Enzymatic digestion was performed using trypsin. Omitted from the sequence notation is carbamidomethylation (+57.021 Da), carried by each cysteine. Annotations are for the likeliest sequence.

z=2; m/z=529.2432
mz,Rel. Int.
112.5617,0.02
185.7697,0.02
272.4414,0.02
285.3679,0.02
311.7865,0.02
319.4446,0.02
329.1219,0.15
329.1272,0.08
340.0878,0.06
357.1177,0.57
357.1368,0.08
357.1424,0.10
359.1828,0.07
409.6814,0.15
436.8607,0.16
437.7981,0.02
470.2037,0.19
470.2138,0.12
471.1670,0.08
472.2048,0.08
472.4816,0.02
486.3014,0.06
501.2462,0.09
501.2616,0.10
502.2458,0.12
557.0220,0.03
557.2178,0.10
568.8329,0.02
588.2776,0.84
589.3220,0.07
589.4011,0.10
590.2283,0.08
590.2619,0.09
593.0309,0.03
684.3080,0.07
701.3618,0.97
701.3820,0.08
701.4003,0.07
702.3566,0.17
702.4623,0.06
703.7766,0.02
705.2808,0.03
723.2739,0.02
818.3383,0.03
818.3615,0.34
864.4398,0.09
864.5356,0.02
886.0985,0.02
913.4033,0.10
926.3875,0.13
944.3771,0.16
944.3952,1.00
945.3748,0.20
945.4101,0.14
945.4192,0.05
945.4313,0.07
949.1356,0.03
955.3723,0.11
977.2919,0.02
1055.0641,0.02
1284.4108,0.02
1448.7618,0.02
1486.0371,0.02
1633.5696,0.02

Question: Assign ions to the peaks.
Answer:
| m/z | ion |
|---|---|
| 501.2462 | y3 |
| 588.2776 | y4 |
| 701.3618 | y5 |
| 944.3952 | y6 |
| 357.1177 | b2 |
| 470.2037 | b3 |
| 926.3875 | y6-H2O |
| 329.1272 | a2 |

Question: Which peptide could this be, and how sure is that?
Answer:
1. IY[Phospho]LSYYR	0.95

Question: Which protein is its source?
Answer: Vacuolar protein sorting-associated protein 52 homolog (VPS52, Q8N1B4), residues 295 to 301.

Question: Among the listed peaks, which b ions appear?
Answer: b2 and b3.

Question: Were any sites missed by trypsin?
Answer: No, none.